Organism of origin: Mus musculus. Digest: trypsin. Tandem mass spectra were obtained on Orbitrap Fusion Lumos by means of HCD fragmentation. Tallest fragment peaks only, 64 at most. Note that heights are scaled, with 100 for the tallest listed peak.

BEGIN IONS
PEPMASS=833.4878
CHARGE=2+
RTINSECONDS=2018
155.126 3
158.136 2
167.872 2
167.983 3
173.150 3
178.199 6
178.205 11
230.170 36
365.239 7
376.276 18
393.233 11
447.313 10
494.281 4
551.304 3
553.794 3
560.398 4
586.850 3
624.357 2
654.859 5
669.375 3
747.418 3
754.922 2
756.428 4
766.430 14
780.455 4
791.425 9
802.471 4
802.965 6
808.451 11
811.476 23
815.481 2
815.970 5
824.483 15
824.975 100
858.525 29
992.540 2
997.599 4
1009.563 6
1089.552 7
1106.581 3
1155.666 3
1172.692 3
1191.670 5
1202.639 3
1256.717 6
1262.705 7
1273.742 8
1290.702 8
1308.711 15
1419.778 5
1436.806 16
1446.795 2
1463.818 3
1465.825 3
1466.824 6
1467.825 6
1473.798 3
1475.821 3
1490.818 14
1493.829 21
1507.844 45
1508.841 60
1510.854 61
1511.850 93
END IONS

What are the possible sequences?
1. (tmt)-YTGTRPSNLAK(tmt) (firm, 99%)

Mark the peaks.
230.170 [cleaved tag], 365.239 [a1], 376.276 [y1], 393.233 [b1], 447.313 [y2], 494.281 [b2], 551.304 [b3], 553.794 [b8++], 560.398 [y3], 586.850 [y9++], 780.455 [a5], 791.425 [b5-NH3], 808.451 [b5], 824.483 [parent-H2O++], 824.975 [parent-NH3++], 858.525 [y6], 992.540 [b7], 997.599 [y7-NH3], 1089.552 [b8-NH3], 1106.581 [b8], 1155.666 [y9-NH3], 1172.692 [y9], 1202.639 [b9-NH3], 1256.717 [y10-NH3], 1262.705 [a10], 1273.742 [y10], 1290.702 [b10]

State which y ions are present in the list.
y1, y2, y3, y6, y9 and y10.

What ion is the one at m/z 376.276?
At m/z 376.276 the ion is y1, which denotes the last residue (K), charge 1+.

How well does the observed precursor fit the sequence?
That is an error of -0.3 ppm, since the calculated m/z is 833.4881.